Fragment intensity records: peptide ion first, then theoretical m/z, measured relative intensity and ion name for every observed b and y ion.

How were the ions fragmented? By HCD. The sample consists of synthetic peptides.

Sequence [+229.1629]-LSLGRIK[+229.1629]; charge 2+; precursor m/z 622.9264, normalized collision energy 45
<peaks>
343.254	56 (b1)
376.276	100 (y1)
378.750	8 (b5 2+)
430.286	54 (b2)
489.360	34 (y2)
543.370	26 (b3)
600.392	19 (b4)
645.461	4 (y3)
702.482	10 (y4)
756.493	19 (b5)
815.566	5 (y5)
902.598	24 (y6)
</peaks>

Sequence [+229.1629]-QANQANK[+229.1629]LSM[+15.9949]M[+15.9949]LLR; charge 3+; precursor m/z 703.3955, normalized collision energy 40
<peaks>
175.119	100 (y1)
288.203	11 (y2)
358.229	70 (b1)
401.287	20 (y3)
429.266	31 (b2)
543.309	33 (b3)
548.323	4 (y4)
607.356	73 (b7 2+)
663.898	45 (b8 2+)
671.367	45 (b4)
707.414	41 (b9 2+)
742.405	23 (b5)
780.932	10 (b10 2+)
840.460	3 (y12 2+)
856.447	25 (b6)
1213.705	2 (b7)
</peaks>

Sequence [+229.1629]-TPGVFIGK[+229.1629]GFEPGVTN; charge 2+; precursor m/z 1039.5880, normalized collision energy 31
<peaks>
133.061	1 (y1)
234.108	5 (y2)
331.218	100 (b1)
485.292	5 (b3)
487.251	47 (y5)
584.361	15 (b4)
616.294	3 (y6)
629.900	11 (b8 2+)
658.411	5 (b9 2+)
731.429	13 (b5)
731.945	13 (b10 2+)
796.466	72 (b11 2+)
844.513	10 (b6)
844.992	4 (b12 2+)
873.503	15 (b13 2+)
874.483	11 (y15 2+)
901.534	3 (b7)
923.037	29 (b14 2+)
973.561	18 (b15 2+)
1177.641	2 (y9)
1234.663	6 (y10)
1258.792	2 (b8)
1347.747	2 (y11)
1462.882	1 (b10)
1494.815	2 (y12)
1591.925	4 (b11)
1747.958	2 (y15)
</peaks>

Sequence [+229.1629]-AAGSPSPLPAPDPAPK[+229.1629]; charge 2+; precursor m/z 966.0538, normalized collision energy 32
<peaks>
301.207	7 (b1)
372.244	8 (b2)
376.276	3 (y1)
429.266	8 (b3)
473.328	76 (y2)
511.298	3 (y8 2+)
516.298	30 (b4)
544.366	4 (y3)
616.366	2 (y10 2+)
641.418	100 (y4)
700.383	18 (b6)
708.408	3 (y12 2+)
756.445	1 (y5)
853.498	14 (y6)
910.520	28 (b8)
924.535	2 (y7)
1021.588	16 (y8)
1078.609	11 (b10)
1231.725	4 (y10)
1290.689	23 (b12)
1415.810	3 (y12)
1458.779	4 (b14)
</peaks>

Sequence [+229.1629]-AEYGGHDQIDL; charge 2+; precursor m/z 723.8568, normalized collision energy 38
<peaks>
247.129	2 (y2)
301.207	4 (b1)
422.711	23 (b6 2+)
430.250	9 (b2)
480.225	100 (b7 2+)
544.254	46 (b8 2+)
593.313	5 (b3)
600.796	3 (b9 2+)
650.335	9 (b4)
658.309	8 (b10 2+)
707.356	37 (b5)
844.415	5 (b6)
959.442	7 (b7)
</peaks>

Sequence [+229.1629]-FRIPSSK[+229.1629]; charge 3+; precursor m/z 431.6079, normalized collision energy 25
<peaks>
232.158	3 (y2 2+)
267.173	83 (b2 2+)
323.716	26 (b3 2+)
324.200	80 (y4 2+)
372.242	4 (b4 2+)
376.276	30 (y1)
377.239	9 (b1)
415.758	11 (b5 2+)
459.274	10 (b6 2+)
463.308	78 (y2)
533.340	15 (b2)
550.340	67 (y3)
646.424	4 (b3)
647.393	100 (y4)
760.477	12 (y5)
</peaks>

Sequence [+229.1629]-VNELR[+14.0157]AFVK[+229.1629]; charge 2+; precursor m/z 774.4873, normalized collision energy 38
<peaks>
329.239	59 (b1)
376.276	100 (y1)
443.282	34 (b2)
475.344	29 (y2)
488.829	64 (y6 2+)
537.319	9 (b7 2+)
553.350	4 (y7 2+)
572.324	65 (b3)
586.853	7 (b8 2+)
610.372	5 (y8 2+)
622.413	29 (y3)
685.408	33 (b4)
693.450	51 (y4)
855.525	11 (b5)
863.566	4 (y5)
976.651	14 (y6)
1073.630	5 (b7)
1172.699	12 (b8)
1219.736	13 (y8)
</peaks>

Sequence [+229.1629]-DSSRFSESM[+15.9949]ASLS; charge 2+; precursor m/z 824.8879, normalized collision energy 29
<peaks>
219.134	11 (y2)
345.197	39 (b1)
377.203	3 (y4)
432.229	5 (b2)
455.235	4 (b6 2+)
519.261	4 (b3)
519.756	35 (b7 2+)
563.272	12 (b8 2+)
636.790	20 (b9 2+)
672.309	33 (b10 2+)
715.825	100 (b11 2+)
772.367	82 (b12 2+)
822.431	2 (b5)
1038.505	5 (b7)
1125.537	3 (b8)
1304.579	7 (y12)
1430.642	8 (b11)
</peaks>

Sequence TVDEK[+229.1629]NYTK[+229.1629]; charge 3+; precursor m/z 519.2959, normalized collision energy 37
<peaks>
201.123	23 (b2)
316.150	9 (b3)
376.276	35 (y1)
401.729	2 (b5 2+)
477.323	100 (y2)
556.347	24 (y5 2+)
620.869	26 (y6 2+)
640.387	23 (y3)
678.382	96 (y7 2+)
727.916	3 (y8 2+)
754.430	23 (y4)
802.451	4 (b5)
916.494	2 (b6)
</peaks>

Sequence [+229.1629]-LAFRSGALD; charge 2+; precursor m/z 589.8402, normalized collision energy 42
<peaks>
134.045	7 (y1)
247.129	49 (y2)
343.254	70 (b1)
359.234	45 (b4 2+)
402.750	8 (b5 2+)
414.291	100 (b2)
431.261	24 (b6 2+)
466.779	58 (b7 2+)
523.321	28 (b8 2+)
561.360	63 (b3)
618.321	14 (y6)
765.389	18 (y7)
836.426	63 (y8)
861.514	27 (b6)
932.552	15 (b7)
</peaks>

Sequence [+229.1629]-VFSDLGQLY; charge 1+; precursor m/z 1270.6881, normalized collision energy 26
<peaks>
329.239	13 (b1)
476.307	15 (b2)
563.339	10 (b3)
678.366	68 (b4)
791.450	43 (b5)
848.472	27 (b6)
942.457	5 (y8)
976.530	93 (b7)
1089.614	100 (b8)
</peaks>

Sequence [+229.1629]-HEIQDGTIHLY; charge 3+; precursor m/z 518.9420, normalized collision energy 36
<peaks>
182.081	6 (y1)
184.118	4 (b1 2+)
248.639	16 (b2 2+)
295.165	5 (y2)
305.182	5 (b3 2+)
352.192	3 (y6 2+)
367.229	50 (b1)
369.211	6 (b4 2+)
426.724	8 (b5 2+)
432.224	18 (y3)
455.235	6 (b6 2+)
496.272	100 (b2)
505.759	4 (b7 2+)
545.308	3 (y4)
609.356	34 (b3)
646.356	1 (y5)
703.377	5 (y6)
737.414	6 (b4)
818.404	6 (y7)
852.441	3 (b5)
909.463	2 (b6)
946.463	1 (y8)
1010.510	10 (b7)
1123.594	4 (b8)
</peaks>